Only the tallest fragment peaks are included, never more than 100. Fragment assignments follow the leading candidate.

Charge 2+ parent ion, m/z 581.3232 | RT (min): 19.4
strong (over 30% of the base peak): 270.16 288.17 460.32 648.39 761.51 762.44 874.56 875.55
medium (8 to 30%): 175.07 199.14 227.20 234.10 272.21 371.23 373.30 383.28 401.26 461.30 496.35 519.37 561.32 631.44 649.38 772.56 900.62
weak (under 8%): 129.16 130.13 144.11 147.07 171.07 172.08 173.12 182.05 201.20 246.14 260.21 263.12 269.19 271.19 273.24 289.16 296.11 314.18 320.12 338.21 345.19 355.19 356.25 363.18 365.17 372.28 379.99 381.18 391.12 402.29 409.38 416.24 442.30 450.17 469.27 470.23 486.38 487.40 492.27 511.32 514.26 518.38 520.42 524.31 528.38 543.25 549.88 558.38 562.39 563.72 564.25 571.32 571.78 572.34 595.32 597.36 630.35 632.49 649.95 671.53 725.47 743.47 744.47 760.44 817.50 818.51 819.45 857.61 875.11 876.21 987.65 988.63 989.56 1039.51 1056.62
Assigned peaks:
234.10 → y2
363.18 → y3
460.32 → y4
561.32 → y5
648.39 → y6
761.51 → y7
874.56 → y8
987.65 → y9
175.07 → b2
288.17 → b3
401.26 → b4
514.26 → b5
129.16 → y1-H2O
345.19 → y3-H2O
442.30 → y4-H2O
272.21 → y5-H2O++
630.35 → y6-H2O
743.47 → y7-H2O
1056.62 → y10-H2O
270.16 → b3-H2O
383.28 → b4-H2O
496.35 → b5-H2O
260.21 → a3
373.30 → a4
900.62 → a9
402.29 → b4 13C
461.30 → y4 13C
562.39 → y5 13C
649.38 → y6 13C
762.44 → y7 13C
Match: SSLLLSTPESK
Confidence: 99%
Formula: C50H88N12O19; Monoisotopic mass: 1160.6289 Da; Precursor error: +2.6 ppm; Share of listed intensity explained: 64%; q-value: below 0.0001; Protein match: Transcription termination factor FttA (fttA, A9A2U6); Taxon: Nitrosopumilus maritimus; Residues whose order the peaks leave open: S10-K11

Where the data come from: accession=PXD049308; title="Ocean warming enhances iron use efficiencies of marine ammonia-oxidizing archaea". The sample was prepared from Nitrosopumilus maritimus SCM1. Recorded for this sample: strain: SCM1; material: whole cells; medium: trace metal clean medium with 1 mM ammonia. Cleaved with trypsin. MS instrument: Orbitrap Fusion. Fragment tolerance: 0.5 m/z.